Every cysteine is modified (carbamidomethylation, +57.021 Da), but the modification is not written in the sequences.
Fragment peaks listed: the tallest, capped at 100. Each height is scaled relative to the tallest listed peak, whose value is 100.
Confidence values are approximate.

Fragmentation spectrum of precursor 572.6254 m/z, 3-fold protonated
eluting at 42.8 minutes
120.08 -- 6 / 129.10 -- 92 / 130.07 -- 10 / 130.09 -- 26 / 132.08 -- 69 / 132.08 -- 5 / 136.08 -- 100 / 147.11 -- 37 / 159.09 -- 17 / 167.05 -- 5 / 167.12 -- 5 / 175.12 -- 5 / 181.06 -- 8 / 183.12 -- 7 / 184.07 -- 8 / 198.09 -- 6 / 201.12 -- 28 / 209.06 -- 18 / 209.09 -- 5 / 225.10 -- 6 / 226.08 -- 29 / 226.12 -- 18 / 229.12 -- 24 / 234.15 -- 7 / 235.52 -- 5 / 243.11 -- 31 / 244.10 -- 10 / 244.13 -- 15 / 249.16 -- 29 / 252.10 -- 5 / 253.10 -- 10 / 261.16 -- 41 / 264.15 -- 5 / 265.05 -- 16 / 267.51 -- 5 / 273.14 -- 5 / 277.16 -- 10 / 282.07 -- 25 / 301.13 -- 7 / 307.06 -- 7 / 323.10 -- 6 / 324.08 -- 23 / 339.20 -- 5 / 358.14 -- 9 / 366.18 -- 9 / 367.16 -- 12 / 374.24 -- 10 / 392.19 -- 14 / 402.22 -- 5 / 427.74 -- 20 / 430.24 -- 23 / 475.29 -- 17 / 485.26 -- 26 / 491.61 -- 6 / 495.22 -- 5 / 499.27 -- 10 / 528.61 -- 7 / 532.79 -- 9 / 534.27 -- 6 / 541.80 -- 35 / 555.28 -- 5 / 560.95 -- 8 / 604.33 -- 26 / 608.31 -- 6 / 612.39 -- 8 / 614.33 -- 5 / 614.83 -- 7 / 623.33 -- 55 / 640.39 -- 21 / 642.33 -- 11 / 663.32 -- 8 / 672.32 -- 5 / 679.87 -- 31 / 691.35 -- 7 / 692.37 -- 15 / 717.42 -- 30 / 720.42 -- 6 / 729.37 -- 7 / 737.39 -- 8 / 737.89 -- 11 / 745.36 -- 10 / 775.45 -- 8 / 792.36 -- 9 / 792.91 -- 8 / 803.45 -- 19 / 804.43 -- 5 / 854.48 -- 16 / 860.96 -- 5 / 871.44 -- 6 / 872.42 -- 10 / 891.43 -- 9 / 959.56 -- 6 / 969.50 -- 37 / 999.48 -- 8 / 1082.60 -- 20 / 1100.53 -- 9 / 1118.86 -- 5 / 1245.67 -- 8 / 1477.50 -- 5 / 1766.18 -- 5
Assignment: NQDLYIDHLETLNK
Conf.: near certain
Mods: none | Chemical formula: C75H118N20O26 | Theoretical neutral mass: 1714.8526 Da | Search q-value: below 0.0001 | Source protein: Pre-mRNA-splicing regulator female-lethal(2)D (LOC113505526, A0A7E5WU53) | Location: 48-61 | Stretches of unproven order: N1-Q2
Ions assigned:
immonium Y	136.08
y1-H2O	129.10
y10^2	623.33
y2	261.16
y8	969.50
y1	147.11
y9^2	541.80
b2	243.11
y11^2	679.87
y6	717.42
int. LY-CO	249.16
b2-NH3	226.08
int. DL-CO	201.12
y8^2	485.26
y1-NH3	130.09
y5	604.33
int. DL	229.12
y9	1082.60
y7^2	427.74
y4	475.29
y7	854.48
y2-NH3	244.13
int. DLY	392.19
y12^2+i	737.89
int. DH	253.10
int. QD	244.10
y3	374.24
int. LY	277.16
b3	358.14
int. IDH	366.18
y9-H2O^2	532.79
b11-NH3^2	663.32
y12^2	737.39
y13-NH3^2	792.91
y10	1245.67
y10-H2O^2+i	614.83
b6-H2O	729.37
b2-H2O	225.10
y10-H2O^2	614.33
int. DHLE	495.22

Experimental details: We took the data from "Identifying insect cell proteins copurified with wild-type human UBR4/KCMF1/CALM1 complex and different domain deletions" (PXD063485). Sample from Trichoplusia ni. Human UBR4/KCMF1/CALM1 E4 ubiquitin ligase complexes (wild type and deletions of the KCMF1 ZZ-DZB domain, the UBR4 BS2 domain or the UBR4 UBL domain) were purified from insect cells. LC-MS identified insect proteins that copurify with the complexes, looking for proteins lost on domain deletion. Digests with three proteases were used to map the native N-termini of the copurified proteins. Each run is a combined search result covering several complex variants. The sample: strain: High Five cells; material: purified recombinant human UBR4/KCMF1/CALM1 complex with copurified insect proteins; extract: HisTrap affinity and size-exclusion purification. Proteolytic enzyme: trypsin. Setup: Orbitrap Exploris 480, HCD.